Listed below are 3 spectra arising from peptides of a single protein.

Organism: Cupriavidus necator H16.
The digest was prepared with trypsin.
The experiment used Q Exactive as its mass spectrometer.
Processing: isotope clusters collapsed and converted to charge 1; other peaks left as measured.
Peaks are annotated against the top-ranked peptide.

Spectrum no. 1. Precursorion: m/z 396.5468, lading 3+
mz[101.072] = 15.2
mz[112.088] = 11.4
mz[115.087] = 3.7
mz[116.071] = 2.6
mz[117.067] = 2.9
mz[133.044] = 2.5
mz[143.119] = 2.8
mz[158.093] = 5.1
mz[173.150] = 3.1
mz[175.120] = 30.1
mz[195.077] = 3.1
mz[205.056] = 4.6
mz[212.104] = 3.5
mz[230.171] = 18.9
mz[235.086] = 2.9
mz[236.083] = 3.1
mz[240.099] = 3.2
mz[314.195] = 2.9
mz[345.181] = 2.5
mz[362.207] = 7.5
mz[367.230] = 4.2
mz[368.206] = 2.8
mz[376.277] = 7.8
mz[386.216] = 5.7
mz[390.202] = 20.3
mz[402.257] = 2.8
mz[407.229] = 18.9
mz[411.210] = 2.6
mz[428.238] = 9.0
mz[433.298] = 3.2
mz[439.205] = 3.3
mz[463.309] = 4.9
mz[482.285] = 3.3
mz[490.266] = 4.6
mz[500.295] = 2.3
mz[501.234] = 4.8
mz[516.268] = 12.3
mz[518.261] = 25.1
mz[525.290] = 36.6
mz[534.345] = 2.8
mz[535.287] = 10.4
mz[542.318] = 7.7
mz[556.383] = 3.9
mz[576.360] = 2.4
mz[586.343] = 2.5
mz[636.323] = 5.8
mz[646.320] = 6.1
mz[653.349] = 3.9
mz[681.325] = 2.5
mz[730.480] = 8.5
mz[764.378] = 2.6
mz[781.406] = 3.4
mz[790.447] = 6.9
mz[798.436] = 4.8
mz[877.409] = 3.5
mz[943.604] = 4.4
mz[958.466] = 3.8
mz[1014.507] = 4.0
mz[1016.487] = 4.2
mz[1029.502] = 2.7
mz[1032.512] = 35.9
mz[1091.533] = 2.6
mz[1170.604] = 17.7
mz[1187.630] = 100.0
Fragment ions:
101.072: Imm-Q
112.088: Imm-R-NH3
133.044: Imm-C(cam)
158.093: y1-NH3
175.120: y1
230.171: intact tag
314.195: y2-NH3
362.207: a1
368.206: internal PNR
390.202: b1
428.238: y3-NH3
490.266: a2
501.234: b2-NH3
518.261: b2
525.290: y4-NH3
542.318: y4
646.320: b3
653.349: y5-NH3
781.406: y6-NH3
798.436: y6
1187.630: precursor
Interpretation: (tmt)-C(cam)QQPNRR (probable)

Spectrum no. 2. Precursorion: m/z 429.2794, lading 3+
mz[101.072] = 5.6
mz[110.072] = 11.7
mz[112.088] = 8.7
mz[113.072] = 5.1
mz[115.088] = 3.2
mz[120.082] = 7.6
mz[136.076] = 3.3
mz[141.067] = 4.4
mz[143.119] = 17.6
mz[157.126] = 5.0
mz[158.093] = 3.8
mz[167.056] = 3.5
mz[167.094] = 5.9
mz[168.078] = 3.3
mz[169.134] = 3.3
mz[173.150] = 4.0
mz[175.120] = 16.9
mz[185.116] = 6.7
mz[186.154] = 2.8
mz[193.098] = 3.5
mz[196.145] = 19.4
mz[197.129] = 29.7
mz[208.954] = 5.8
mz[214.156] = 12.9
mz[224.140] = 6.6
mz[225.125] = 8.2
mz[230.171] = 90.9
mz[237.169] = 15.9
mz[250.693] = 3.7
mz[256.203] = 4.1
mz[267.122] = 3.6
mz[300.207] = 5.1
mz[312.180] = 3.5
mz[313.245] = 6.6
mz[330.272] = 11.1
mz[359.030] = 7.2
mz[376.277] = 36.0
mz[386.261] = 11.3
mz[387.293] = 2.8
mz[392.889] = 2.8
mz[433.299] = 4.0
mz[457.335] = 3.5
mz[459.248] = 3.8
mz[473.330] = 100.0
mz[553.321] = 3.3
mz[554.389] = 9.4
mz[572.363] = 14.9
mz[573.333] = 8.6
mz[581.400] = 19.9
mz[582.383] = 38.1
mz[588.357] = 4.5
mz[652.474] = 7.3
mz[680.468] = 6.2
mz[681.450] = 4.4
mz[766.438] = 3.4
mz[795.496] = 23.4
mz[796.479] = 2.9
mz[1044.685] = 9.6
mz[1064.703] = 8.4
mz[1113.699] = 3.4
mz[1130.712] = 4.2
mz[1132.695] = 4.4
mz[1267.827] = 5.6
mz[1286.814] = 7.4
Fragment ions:
101.072: a1
214.156: a2
224.140: b2-H2O
225.125: b2-NH3
230.171: intact tag
237.169: y2^2+
300.207: b3^2+
376.277: y1
457.335: internal K(tmt)V
473.330: y2
572.363: internal K(tmt)VD
581.400: b3-H2O
582.383: b3-NH3
588.357: y3
680.468: b4-H2O
681.450: b4-NH3
795.496: b5-H2O
796.479: b5-NH3
1044.685: y5
Interpretation: QLK(tmt)VDPK(tmt) (secure)

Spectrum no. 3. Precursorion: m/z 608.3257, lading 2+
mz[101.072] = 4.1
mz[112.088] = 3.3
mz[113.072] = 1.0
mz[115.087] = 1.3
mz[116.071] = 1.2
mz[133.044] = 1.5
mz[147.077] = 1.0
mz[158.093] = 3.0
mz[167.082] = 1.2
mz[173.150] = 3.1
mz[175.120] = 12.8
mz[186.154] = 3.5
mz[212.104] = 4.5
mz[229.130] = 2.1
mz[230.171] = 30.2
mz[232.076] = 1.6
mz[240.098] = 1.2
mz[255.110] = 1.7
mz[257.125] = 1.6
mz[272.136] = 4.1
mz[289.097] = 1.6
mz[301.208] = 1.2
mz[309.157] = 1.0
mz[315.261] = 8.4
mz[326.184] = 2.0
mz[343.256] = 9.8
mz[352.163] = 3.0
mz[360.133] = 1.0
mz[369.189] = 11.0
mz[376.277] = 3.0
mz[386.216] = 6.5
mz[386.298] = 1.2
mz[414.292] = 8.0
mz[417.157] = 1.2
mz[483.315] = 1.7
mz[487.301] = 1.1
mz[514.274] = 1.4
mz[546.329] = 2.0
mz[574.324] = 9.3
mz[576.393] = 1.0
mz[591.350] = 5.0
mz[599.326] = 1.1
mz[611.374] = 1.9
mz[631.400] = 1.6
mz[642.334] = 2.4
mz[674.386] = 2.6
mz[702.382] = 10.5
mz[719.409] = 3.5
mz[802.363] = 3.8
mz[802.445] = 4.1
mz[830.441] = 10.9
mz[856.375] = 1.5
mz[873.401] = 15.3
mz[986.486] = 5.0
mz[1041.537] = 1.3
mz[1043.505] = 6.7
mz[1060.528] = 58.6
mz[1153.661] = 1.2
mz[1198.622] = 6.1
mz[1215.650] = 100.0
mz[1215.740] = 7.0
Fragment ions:
101.072: Imm-Q
112.088: Imm-R-NH3
133.044: Imm-C(cam)
158.093: y1-NH3
175.120: y1
230.171: intact tag
272.136: y2-NH3
315.261: a1
343.256: b1
360.133: internal AC(cam)Q
369.189: y3-NH3
386.216: y3
386.298: a2
414.292: b2
417.157: internal C(cam)QQ
514.274: y4
546.329: a3
574.324: b3
599.326: precursor-H2O^2+
642.334: y5
674.386: a4
702.382: b4
802.363: y6
802.445: a5
830.441: b5
856.375: y7-NH3
873.401: y7
1041.537: b7
1215.650: precursor
Interpretation: (tmt)-IAC(cam)QQPNR (secure)

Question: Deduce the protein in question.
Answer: OmpA family protein (H16_A0788, Q0KDI6).

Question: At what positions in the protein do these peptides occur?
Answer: QLKVDPK (181-187), IACQQPNR (197-204), CQQPNRR (199-205).

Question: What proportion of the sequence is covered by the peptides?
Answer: Coverage by residue: 16 of 217 (7%).